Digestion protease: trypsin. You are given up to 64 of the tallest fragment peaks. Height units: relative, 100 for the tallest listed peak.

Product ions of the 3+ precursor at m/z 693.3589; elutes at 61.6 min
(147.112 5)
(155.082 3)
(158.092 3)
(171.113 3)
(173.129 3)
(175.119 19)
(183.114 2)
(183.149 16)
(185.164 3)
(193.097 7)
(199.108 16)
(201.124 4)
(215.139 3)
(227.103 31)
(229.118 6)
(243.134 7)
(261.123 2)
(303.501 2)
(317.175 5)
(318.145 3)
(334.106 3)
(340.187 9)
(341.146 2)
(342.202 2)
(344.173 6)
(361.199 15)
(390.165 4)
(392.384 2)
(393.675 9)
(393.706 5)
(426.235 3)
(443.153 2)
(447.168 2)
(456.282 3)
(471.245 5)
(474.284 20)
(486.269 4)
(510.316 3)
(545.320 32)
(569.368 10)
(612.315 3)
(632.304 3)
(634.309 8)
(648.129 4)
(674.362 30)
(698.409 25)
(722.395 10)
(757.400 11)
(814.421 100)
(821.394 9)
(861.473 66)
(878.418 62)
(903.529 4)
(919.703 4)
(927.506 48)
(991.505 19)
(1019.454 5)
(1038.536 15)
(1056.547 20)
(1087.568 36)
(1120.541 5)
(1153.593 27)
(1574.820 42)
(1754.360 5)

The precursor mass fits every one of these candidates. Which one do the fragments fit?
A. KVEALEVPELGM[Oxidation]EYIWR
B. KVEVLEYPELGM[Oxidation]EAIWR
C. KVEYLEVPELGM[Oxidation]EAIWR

KVEVLEYPELGM[Oxidation]EAIWR, option B.

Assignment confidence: 0.99
Identified fragments: y(1)-17 = 158.092, internal-LG = 171.113, y(1) = 175.119, internal-PE-28 = 199.108, internal-VE-28 = 201.124, internal-LE-28 = 215.139, internal-PE = 227.103, internal-VE = 229.118, internal-LE = 243.134, internal-YP = 261.123, internal-GM[Oxidation]E = 334.106, b(3)-17 = 340.187, internal-EVL = 342.202, y(2)-17 = 344.173, y(2) = 361.199, internal-EYP = 390.165, b(4) = 456.282, internal-EVLE = 471.245, y(3) = 474.284, y(4) = 545.320, b(5) = 569.368, y(5) = 674.362, b(6) = 698.409, y(6)-64 = 757.400, y(7)-64 = 814.421, y(6) = 821.394, b(7) = 861.473, y(7) = 878.418, y(8)-64 = 927.506, y(8) = 991.505, y(9)-64 = 1056.547, b(9) = 1087.568, y(9) = 1120.541